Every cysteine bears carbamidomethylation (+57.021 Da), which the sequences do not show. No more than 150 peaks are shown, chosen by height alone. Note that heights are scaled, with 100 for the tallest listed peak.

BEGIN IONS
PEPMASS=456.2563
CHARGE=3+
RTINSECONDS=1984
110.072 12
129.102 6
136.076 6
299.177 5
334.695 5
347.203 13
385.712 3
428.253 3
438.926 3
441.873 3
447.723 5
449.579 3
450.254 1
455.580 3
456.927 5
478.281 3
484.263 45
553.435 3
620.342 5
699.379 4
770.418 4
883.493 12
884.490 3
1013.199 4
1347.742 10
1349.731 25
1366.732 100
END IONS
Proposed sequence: KARVEDALHATR (confidence 0.90)
Modified residues: none; Monoisotopic mass: 1365.7477 Da; Precursor error: -0.5 ppm; Intensity explained: 38%
Assignments: 484.263 -> y4, 347.203 -> y3, 883.493 -> b8, 110.072 -> imm. H, 447.723 -> y8-18(2+), 299.177 -> y5(2+), 334.695 -> y6(2+), 770.418 -> b7, 699.379 -> b6, 385.712 -> b7(2+), 884.490 -> b8 isotope, 450.254 -> precursor-18(3+)

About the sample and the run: organism=Salmonella enterica subsp. enterica serovar Typhimurium str. 14028S. Sample details: strain: 14028s (NCTC 12023); genotype: wild type; material: whole cell lysate; treatment: growth temperature 20 °C; medium: LB medium. The peptides result from digestion with trypsin. The peptides were measured on Q Exactive.